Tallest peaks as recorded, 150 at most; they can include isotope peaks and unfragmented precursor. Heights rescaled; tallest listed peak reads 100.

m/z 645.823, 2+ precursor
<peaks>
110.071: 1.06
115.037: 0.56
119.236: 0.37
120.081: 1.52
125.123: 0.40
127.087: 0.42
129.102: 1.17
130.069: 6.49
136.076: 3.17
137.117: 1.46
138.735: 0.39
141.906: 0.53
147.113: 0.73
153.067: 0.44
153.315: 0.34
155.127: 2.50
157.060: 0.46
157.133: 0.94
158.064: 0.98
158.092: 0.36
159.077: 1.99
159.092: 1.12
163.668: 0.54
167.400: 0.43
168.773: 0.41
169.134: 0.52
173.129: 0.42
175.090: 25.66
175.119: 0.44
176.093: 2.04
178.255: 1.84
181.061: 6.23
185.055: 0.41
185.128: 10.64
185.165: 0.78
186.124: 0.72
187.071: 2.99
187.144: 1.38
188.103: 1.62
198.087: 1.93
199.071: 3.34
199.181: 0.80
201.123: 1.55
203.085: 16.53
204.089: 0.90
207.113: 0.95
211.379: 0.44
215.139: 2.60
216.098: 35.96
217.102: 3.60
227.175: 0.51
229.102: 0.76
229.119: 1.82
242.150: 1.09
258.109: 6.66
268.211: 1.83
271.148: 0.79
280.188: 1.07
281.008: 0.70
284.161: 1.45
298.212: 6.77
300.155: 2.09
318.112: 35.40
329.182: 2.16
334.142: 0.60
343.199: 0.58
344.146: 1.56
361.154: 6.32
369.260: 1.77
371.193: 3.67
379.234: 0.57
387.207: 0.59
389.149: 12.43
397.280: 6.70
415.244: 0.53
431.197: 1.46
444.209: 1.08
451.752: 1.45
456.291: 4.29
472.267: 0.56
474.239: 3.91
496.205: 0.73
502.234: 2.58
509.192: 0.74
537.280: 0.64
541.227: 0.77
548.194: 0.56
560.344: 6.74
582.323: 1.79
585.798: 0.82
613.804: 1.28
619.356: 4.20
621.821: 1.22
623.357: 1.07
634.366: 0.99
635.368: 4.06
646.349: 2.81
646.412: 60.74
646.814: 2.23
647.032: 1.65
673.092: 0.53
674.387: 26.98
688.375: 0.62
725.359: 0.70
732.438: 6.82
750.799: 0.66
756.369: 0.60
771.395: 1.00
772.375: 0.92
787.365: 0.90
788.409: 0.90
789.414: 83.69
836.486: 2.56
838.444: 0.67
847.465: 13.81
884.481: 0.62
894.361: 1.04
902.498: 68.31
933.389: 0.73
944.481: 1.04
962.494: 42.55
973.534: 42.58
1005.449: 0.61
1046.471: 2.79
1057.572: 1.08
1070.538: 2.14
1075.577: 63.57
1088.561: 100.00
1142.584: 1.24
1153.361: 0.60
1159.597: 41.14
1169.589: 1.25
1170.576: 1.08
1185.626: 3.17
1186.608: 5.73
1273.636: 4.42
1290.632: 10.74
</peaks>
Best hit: MADALDNYVIR(+10.01)
Conf.: 99%
Alternatives: none close
Matched intensity: 60%
Cleavages seen: 10 of 10
From protein: Propionyl-CoA carboxylase alpha chain, mitochondrial (PCCA, P05165)
Location: 466-476
Observed mass: 1289.631 Da
Residues the ladder does not order: none
Assignments: 185.13 y1, 298.21 y2, 397.28 y3, 560.34 y4, 674.39 y5, 789.41 y6, 902.50 y7, 451.75 y7^2, 973.53 y8, 1088.56 y9, 1159.60 y10, 203.09 b2, 318.11 b3, 389.15 b4, 502.23 b5, 894.36 b8, 329.18 y5-NH3^2, 884.48 y7-H2O, 175.09 a2, 361.15 a4, 474.24 a5, 1290.63 prec, 159.08 internal AD-CO, 187.07 internal AD, 201.12 internal LD-CO, 229.12 internal LD, 258.11 internal ADA, 300.16 internal DAL, 371.19 internal ADAL, 136.08 imm. Y, 176.09 a2 iso1, 204.09 b2 iso1

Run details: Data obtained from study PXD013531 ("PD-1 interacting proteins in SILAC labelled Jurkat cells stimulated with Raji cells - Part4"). The specimen is from Homo sapiens. Sample details: strain: Jurkat T cells with heavy-labelled Raji B cells; material: PD-1-OST affinity-purified complexes from cell lysate; extract: Strep-Tactin affinity purification. Proteins were subjected to digestion with trypsin. Data were collected on Orbitrap Fusion Lumos. Fragments with a clear isotope pattern were recalculated as singly charged ions.